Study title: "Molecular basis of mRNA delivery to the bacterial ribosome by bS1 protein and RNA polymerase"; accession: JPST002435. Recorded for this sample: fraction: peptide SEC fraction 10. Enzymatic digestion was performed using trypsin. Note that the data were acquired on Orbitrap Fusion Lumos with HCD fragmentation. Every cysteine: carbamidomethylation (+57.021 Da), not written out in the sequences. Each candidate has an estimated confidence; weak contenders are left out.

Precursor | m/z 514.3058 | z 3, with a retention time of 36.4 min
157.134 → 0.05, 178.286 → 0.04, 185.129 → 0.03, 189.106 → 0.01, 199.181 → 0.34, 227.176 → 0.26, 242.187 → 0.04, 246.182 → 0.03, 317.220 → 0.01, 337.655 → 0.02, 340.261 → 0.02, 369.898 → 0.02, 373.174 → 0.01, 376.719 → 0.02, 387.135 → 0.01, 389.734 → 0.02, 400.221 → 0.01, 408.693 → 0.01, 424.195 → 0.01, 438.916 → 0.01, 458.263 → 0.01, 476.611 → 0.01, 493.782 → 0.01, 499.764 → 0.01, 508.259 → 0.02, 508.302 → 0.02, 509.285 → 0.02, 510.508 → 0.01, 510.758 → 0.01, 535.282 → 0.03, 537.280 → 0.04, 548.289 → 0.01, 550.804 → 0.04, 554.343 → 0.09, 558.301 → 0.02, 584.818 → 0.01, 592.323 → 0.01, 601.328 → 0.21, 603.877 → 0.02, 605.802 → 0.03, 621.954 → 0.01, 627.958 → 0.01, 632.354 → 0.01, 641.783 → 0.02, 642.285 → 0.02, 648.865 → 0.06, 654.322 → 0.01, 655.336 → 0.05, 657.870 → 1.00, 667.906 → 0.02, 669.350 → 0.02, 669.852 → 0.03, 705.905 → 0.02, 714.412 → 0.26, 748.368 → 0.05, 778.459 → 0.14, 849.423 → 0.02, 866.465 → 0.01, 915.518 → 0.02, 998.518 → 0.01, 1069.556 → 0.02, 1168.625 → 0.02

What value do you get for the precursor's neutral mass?
Multiplying (m/z − 1.00728) by 3 gives a neutral mass of 1539.896 Da.

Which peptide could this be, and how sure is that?
ILLTNAHPHNLAVK (0.99)

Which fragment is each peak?
* 157.134 = internal LA-CO
* 185.129 = internal LA
* 199.181 = a2
* 227.176 = b2
* 246.182 = y2
* 317.220 = y3
* 340.261 = b3
* 389.734 = y7^2+
* 400.221 = internal LTNA
* 424.195 = internal TNAH
* 438.916 = y12^3+
* 458.263 = y8^2+
* 476.611 = y13^3+
* 493.782 = y9^2+
* 508.302 = precursor-H2O^3+
* 550.804 = y10^2+
* 592.323 = y11-H2O^2+
* 601.328 = y11^2+
* 632.354 = internal PHNLAV
* 648.865 = y12-H2O^2+
* 657.870 = y12^2+
* 705.905 = y13-NH3^2+
* 714.412 = y13^2+
* 778.459 = y7
* 915.518 = y8